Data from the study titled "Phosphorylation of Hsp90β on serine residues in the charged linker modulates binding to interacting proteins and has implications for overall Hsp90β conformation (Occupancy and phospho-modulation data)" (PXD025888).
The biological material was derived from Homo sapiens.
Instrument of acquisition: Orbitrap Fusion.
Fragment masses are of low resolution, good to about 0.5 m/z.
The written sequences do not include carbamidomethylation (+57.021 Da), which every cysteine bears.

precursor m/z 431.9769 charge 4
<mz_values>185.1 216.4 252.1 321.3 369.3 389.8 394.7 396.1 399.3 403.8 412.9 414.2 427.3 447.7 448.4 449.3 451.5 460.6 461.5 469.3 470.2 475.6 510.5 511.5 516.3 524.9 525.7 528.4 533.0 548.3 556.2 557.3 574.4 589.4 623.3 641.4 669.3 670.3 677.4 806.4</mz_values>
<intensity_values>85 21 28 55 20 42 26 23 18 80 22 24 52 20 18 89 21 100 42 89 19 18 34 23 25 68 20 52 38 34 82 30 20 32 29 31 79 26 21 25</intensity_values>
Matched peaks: 185.1 y(1) +R(+10), 321.3 y(2) +K(+8), 449.3 y(3) +Q, 548.3 y(4) +V, 677.4 y(5) +E, 556.2 b(4), 669.3 b(5) +L, 806.4 b(6) +H, 403.8 b(6)++, 524.9 b(8)++ +NQ, 589.4 b(9)++ +E, 399.3 a(3), 460.6 y(7)++ or b(7)++, 557.3 b(4) M+1, 670.3 b(5) M+1
Likeliest peptide: R(+10)MEELHNQEVQK(+8)R(+10)
Est. probability: 0.99
Mods: a heavy SILAC label on R1, a heavy SILAC label on K12 and a heavy SILAC label on R13
Theoretical neutral mass: 1723.8782 Da
Share of listed intensity explained: 52%
Bond coverage: 8 of 12
From protein: Non-POU domain-containing octamer-binding protein (NONO, Q15233)
Observed mass: 1723.878 Da
Residues the ladder does not order: R1-E4, N7-Q8